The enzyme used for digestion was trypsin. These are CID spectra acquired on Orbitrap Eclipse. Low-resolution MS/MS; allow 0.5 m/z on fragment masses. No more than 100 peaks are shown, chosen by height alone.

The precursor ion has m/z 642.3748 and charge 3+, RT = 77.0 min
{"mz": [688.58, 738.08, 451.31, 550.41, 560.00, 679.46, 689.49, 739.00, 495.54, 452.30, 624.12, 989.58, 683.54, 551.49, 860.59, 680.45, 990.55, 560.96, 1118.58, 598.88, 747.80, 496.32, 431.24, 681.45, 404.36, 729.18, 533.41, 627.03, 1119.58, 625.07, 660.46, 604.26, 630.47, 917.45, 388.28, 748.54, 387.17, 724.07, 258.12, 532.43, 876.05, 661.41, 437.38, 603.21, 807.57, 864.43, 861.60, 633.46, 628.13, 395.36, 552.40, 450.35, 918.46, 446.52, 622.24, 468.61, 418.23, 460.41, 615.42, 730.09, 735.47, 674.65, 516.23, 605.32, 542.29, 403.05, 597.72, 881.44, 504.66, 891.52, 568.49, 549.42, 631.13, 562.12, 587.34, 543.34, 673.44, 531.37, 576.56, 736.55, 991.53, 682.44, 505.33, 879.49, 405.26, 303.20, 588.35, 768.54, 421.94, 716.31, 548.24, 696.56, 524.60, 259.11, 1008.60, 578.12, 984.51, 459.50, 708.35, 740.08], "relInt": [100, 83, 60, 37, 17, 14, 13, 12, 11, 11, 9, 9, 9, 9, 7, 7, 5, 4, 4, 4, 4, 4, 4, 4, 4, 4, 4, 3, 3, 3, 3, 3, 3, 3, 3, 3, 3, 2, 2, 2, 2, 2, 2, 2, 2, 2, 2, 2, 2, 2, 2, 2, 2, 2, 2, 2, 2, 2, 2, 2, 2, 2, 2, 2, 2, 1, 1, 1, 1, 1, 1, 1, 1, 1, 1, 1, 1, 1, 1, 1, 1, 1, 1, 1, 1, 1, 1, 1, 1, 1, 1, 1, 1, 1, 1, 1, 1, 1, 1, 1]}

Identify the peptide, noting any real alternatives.
[+304.2071]-LLESLEEQEVK[+304.2071] - 0.99

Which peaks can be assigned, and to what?
451.31 y1 +K[+304.2071], 550.41 y2 +V, 679.46 y3 +E, 807.57 y4 +Q, 404.36 y4 2+, 633.46 y8 2+, 660.46 b3 +[+304.2071]-LLE, 860.59 b5 +SL, 989.58 b6 +E, 495.54 b6 2+, 1118.58 b7 +E, 560.00 b7 2+, 624.12 b8 2+ +Q, 688.58 b9 2+ +E, 738.08 b10 2+ +V, 532.43 y2-H2O, 452.30 y1 M+1, 551.49 y2 M+1, 680.45 y3 M+1, 861.60 b5 M+1, 990.55 b6 M+1, 1119.58 b7 M+1

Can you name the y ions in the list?
y1, y2, y3, y4 and y8.

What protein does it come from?
Ankyrin repeat domain-containing protein 46 (ANKRD46, Q86W74), residues 127 to 137.

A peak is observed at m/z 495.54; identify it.
It is b6 2+ at m/z 495.54: the first 6 residues (LLESLE), charge 2+.